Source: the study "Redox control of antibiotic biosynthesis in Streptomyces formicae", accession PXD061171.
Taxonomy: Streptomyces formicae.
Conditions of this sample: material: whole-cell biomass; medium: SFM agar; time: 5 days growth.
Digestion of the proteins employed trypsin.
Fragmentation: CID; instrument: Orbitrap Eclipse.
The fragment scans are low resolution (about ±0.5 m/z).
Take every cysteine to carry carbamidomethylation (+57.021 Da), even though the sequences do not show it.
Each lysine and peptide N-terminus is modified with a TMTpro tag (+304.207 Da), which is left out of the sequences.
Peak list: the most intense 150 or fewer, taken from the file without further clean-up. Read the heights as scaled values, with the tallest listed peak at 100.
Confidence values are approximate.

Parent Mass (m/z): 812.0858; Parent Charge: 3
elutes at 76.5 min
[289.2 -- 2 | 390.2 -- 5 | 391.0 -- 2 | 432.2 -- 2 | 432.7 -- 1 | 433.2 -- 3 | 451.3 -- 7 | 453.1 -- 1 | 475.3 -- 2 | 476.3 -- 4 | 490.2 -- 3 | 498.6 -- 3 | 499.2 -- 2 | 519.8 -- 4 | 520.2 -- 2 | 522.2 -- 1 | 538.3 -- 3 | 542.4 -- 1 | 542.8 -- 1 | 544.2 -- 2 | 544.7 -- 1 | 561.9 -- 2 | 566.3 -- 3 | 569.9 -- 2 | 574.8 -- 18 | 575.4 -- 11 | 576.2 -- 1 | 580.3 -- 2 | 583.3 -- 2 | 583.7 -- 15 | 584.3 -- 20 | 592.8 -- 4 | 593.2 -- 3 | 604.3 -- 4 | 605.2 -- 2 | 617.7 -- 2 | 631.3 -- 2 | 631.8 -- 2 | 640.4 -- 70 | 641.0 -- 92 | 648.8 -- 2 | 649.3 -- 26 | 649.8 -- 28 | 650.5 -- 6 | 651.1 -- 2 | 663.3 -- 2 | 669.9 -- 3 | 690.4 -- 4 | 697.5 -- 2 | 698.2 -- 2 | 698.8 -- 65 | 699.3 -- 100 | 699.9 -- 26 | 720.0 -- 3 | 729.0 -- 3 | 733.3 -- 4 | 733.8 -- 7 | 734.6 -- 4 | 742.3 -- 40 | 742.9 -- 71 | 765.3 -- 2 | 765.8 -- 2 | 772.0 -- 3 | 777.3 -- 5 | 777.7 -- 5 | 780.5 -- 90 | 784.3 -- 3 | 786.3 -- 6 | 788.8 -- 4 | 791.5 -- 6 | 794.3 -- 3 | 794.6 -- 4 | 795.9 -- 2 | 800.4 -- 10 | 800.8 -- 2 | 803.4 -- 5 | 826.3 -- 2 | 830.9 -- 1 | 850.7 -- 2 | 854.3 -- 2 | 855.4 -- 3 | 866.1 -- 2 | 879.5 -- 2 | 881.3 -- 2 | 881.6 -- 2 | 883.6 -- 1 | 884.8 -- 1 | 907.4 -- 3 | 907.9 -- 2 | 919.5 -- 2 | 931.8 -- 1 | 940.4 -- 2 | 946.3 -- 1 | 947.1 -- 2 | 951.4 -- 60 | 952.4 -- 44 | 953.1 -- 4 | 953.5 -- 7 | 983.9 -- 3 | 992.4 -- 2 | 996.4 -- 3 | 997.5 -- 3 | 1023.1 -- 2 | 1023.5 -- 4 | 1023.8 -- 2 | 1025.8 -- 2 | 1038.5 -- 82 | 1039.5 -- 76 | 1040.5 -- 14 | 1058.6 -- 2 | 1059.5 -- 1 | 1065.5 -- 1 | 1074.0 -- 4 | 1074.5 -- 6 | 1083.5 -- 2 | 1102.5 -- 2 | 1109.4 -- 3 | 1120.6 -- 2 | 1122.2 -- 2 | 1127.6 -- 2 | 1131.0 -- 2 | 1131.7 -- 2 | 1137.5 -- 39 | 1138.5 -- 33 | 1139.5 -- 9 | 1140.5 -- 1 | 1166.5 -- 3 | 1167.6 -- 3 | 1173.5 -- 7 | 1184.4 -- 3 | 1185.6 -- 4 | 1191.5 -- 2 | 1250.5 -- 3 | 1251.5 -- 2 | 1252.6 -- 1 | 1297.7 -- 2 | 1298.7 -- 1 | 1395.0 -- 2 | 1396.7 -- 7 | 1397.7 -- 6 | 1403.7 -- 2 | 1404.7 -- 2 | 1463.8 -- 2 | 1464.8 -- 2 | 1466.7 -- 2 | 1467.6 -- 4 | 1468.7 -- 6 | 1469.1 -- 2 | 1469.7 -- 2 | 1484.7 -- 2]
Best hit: AVTGTFDSTLVSPSYDVTGGR, 90%
Monoisotopic mass: 2433.2348 Da
Share of listed intensity explained: 39%
Backbone bonds with an ion: 10 of 20
Source protein: Nucleotide pyrophosphatase (KY5_2995c, A0A291Q963)
Species: Streptomyces formicae
Stretches of unproven order: A1-V2, T3-F6, S8-T9, P13-Y15, D16-V17, G19-R21
Fragment ions:
289.2 y3
390.2 y4
475.3 b2
519.8 y10++
604.3 y6
605.2 y6 isotope
640.4 b10-H2O++
649.8 b10++
699.3 b11++
742.3 b12++
881.6 b6
951.4 y9
952.4 y9 isotope
996.4 b7
1038.5 y10
1137.5 y11
1138.5 y11 isotope
1250.5 y12
1251.5 y12 isotope
1396.7 b11
1397.7 b11 isotope